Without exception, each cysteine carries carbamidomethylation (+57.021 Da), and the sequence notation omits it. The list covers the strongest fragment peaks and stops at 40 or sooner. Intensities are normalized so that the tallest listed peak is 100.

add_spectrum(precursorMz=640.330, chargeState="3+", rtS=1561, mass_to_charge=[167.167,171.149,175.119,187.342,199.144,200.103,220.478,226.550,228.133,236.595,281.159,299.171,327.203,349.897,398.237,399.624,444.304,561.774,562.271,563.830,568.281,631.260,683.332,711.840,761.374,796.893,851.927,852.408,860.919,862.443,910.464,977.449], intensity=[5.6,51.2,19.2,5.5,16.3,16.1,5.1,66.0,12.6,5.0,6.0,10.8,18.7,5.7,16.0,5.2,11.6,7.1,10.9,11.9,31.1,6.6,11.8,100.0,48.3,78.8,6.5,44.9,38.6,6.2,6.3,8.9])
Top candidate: VVQAVGGSVQSTCSDIRR
Match probability: 99%
Alternative assignments: none in contention
Monoisotopic mass: 1917.9691 Da; Matched intensity: 75%; Backbone bonds with an ion: 9 of 17; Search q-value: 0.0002
Assigned peaks:
175.12	y1
444.30	y3
561.77	y9++
683.33	y12++
711.84	y13++
761.37	y14++
796.89	y15++
860.92	y16++
910.46	y17++
199.14	b2
327.20	b3
398.24	b4
977.45	y8-NH3
851.93	y16-H2O++
852.41	y16-NH3++
171.15	a2
200.10	int QA
228.13	int VQ
299.17	int VQA

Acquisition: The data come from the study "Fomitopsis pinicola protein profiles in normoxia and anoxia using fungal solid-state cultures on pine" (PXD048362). The biological material was derived from Fomitopsis pinicola. Protein digestion was performed with trypsin. The data come from Orbitrap Exploris 480.